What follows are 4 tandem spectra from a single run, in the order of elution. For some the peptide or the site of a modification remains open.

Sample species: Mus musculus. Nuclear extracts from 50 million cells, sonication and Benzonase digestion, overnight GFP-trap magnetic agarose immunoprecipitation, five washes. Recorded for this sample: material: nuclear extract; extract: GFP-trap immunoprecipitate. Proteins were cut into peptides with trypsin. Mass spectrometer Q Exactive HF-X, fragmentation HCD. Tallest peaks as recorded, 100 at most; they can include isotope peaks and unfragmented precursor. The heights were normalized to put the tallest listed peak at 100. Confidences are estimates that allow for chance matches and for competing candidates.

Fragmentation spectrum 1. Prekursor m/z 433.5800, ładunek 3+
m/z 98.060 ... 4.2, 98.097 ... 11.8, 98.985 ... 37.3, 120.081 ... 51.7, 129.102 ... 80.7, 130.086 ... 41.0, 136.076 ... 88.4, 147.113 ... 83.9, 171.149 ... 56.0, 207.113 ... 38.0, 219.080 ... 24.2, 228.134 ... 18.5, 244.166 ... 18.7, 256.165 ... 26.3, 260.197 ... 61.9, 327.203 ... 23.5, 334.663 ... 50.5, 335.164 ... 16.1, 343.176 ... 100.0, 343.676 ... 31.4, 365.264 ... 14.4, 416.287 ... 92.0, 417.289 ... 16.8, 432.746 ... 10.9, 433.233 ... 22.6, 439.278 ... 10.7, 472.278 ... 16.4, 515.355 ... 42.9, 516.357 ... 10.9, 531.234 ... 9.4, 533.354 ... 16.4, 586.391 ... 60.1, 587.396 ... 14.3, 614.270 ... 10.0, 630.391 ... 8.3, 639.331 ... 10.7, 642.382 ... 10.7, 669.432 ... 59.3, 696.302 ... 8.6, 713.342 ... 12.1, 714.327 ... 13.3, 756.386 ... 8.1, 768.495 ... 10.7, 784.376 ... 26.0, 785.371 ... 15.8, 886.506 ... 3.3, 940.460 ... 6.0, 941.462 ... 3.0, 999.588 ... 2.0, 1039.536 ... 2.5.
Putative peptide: DMRQT[-18.0106]VAVGVIK 75%; or D[-18.0106]MRQTVAVGVIK 10%
These differ only in where the modification sits.
Ions assigned (first sequence): 416.287 y4; 147.113 y1; 129.102 y1-H2O; 260.197 y2; 586.391 y6; 515.355 y5; 130.086 y1-NH3; 256.165 internal VGV; 784.376 b7; 219.080 a2; 327.203 internal VAVG; 228.134 internal AVG; 417.289 y4 isotope; 587.396 y6 isotope; 713.342 b6; 516.357 y5 isotope; 768.495 y8; 614.270 b5; 531.234 b4; 756.386 a7; 940.460 b9; 941.462 b9 isotope; 1039.536 b10

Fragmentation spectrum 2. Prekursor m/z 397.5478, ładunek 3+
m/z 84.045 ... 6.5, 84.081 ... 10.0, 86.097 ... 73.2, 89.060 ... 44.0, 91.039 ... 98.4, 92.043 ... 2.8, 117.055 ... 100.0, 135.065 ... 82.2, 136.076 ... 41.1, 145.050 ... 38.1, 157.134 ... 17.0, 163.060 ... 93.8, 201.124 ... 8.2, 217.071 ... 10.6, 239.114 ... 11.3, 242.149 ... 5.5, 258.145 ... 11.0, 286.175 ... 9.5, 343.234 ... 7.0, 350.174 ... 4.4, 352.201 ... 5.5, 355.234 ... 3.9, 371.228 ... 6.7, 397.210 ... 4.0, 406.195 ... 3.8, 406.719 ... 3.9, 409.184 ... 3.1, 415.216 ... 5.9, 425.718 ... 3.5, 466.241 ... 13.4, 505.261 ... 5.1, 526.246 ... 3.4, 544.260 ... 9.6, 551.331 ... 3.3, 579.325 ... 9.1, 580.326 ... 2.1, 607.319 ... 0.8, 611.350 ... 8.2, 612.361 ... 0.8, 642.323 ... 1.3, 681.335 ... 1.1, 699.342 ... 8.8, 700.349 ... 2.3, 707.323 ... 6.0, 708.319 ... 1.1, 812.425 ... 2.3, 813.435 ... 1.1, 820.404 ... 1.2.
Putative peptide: ISGLIYEETR[+10.0083] 95%
Monoisotopic mass: 1189.6218 Da | Error: -0.2 ppm | Stretches of unproven order: I1-S2, T9-R10
Ions assigned: 86.097 immonium L/I; 136.076 immonium Y; 258.145 b3; 544.260 y4; 286.175 y2; 201.124 b2; 343.234 a4; 371.228 b4; 84.045 immonium E-H2O; 707.323 y5; 415.216 y3; 397.210 y3-H2O; 406.195 internal IYE; 526.246 y4-H2O; 820.404 y6; 708.319 y5 isotope

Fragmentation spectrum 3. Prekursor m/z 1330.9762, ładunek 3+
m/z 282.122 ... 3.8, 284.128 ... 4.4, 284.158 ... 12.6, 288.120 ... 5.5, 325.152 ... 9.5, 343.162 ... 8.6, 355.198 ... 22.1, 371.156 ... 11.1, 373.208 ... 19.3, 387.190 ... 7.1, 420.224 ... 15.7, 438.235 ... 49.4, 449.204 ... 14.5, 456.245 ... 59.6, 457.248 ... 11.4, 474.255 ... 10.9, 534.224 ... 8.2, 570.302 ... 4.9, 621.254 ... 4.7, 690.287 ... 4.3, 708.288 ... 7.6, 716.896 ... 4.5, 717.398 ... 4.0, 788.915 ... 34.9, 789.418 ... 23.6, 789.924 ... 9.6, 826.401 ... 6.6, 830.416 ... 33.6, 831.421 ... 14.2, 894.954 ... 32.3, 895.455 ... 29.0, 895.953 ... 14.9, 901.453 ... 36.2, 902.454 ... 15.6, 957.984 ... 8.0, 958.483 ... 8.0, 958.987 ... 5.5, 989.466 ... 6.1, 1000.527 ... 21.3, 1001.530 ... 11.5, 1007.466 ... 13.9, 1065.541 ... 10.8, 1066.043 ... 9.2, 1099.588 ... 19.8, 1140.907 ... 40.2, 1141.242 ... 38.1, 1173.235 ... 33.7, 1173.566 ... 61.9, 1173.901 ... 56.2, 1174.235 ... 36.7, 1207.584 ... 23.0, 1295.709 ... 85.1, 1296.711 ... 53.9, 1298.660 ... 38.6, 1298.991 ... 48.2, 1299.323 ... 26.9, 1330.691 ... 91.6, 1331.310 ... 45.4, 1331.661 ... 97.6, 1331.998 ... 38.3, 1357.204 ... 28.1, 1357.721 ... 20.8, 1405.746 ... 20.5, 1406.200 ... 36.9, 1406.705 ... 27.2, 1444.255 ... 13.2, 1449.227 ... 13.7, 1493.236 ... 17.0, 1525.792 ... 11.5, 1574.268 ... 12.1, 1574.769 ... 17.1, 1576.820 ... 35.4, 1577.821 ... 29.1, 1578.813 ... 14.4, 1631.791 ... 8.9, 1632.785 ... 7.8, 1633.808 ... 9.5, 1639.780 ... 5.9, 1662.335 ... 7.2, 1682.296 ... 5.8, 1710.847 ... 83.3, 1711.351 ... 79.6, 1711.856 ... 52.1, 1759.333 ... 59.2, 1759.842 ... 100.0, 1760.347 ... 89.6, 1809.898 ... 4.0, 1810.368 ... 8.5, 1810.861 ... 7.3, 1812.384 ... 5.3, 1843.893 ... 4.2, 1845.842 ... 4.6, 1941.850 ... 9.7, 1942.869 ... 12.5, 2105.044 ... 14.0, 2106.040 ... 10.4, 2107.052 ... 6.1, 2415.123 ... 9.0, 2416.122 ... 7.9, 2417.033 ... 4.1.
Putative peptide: ASLTTPGSEYSSPSVISVSKGS[+79.9663]PDGSHPVVVAPYSGGPPR 80%; or ASLTTPGSEYSSPSVISVS[+79.9663]KGSPDGSHPVVVAPYSGGPPR 5%
These differ only in where the modification sits.
Ions assigned (first sequence): 1759.842 y35^2+ isotope; 1760.347 y35^2+ 2nd isotope; 1295.709 y13; 456.245 b5-H2O; 1759.333 y35^2+; 1296.711 y13 isotope; 901.453 y9; 1576.820 y16; 788.915 y16^2+; 830.416 y8; 894.954 y18^2+; 1577.821 y16 isotope; 895.455 y18^2+ isotope; 789.418 y16^2+ isotope; 1207.584 y24^2+; 355.198 b4-H2O; 1000.527 y10; 1099.588 y11; 373.208 b4; 1574.769 y31^2+ isotope; 902.454 y9 isotope; 895.953 y18^2+ 2nd isotope; 1578.813 y16 2nd isotope; 831.421 y8 isotope; 2105.044 b22-H3PO4; 1007.466 b10; 1449.227 y29^2+; 284.158 internal PSV; 1574.268 y31^2+; 1001.530 y10 isotope; 457.248 b5-H2O isotope; 371.156 internal PGSE; 474.255 b5; 1065.541 y22-H3PO4^2+; 2106.040 b22-H3PO4 isotope; 789.924 y16^2+ 2nd isotope; 1066.043 y22-H3PO4^2+ isotope; 2415.123 b24; 343.162 internal TPGS; 958.483 y20-H3PO4^2+ isotope; 957.984 y20-H3PO4^2+; 2416.122 b24 isotope; 1662.335 b34-H3PO4^2+; 826.401 b9-H2O; 2107.052 b22-H3PO4 2nd isotope; 989.466 b10-H2O; 1682.296 y33^2+; 958.987 y20-H3PO4^2+ 2nd isotope; 570.302 y6; 621.254 internal PGSEYS; 716.896 y14^2+; 717.398 y14^2+ isotope; 282.122 internal GSH

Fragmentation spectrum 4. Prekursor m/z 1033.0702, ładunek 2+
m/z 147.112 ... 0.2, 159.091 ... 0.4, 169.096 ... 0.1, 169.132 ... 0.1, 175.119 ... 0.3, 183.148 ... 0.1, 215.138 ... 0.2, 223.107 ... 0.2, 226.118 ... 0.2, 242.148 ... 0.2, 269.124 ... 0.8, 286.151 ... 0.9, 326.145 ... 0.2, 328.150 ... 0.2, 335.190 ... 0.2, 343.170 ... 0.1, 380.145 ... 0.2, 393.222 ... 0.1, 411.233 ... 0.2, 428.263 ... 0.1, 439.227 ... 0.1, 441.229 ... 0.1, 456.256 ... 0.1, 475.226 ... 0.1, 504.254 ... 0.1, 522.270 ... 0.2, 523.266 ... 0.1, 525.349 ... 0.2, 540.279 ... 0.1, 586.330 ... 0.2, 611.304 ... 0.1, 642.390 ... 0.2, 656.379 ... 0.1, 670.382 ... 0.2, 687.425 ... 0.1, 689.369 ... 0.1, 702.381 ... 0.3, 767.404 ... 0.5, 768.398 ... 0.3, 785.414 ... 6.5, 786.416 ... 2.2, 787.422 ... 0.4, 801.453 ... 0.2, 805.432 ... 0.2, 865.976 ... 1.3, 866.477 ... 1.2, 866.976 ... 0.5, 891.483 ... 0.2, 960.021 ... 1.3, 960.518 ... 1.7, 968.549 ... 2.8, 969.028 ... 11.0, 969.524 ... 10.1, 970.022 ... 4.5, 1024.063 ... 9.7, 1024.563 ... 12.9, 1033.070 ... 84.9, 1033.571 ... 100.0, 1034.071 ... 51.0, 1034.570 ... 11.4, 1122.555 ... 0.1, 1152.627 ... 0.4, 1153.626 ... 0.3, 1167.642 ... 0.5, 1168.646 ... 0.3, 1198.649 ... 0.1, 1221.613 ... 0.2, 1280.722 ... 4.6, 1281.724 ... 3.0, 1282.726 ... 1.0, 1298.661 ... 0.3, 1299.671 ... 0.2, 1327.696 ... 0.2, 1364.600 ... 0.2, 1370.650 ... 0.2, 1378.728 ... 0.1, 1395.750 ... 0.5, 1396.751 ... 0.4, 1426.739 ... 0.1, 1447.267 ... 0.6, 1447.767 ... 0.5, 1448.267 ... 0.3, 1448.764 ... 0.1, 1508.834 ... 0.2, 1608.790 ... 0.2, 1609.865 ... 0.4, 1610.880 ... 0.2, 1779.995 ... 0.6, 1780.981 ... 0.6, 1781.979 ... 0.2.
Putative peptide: ERGITIDISLWK[+42.0470]FETSK 85%; or anything else 15%
Monoisotopic mass: 2064.1255 Da | Error: +0.1 ppm | Stretches of unproven order: S9-K12, T15-S16
Ions assigned: 1033.571 parent^2+ isotope; 1033.070 parent^2+; 1034.071 parent^2+ 2nd isotope; 1024.563 parent-H2O^2+ isotope; 1034.570 parent^2+ 3rd isotope; 1024.063 parent-H2O^2+; 785.414 b7; 1280.722 y10; 1281.724 y10 isotope; 968.549 y16^2+; 786.416 b7 isotope; 960.518 b16^2+ isotope; 865.976 b14^2+; 960.021 b16^2+; 866.477 b14^2+ isotope; 1282.726 y10 2nd isotope; 286.151 b2; 269.124 b2-NH3; 1779.995 y15; 1395.750 y11; 866.976 b14^2+ 2nd isotope; 767.404 b7-H2O; 1167.642 y9; 787.422 b7 2nd isotope; 159.091 immonium W; 1609.865 y13; 1396.751 y11 isotope; 1168.646 y9 isotope; 1610.880 y13 isotope; 147.112 y1; 670.382 b6; 326.145 b3-NH3; 801.453 b13^2+; 805.432 y13^2+; 1508.834 y12; 215.138 internal IT; 335.190 y3; 642.390 a6; 540.279 b5-NH3; 343.170 b3; 1378.728 y11-NH3; 456.256 b4; 611.304 y5; 439.227 b4-NH3; 428.263 a4; 689.369 y11-H2O^2+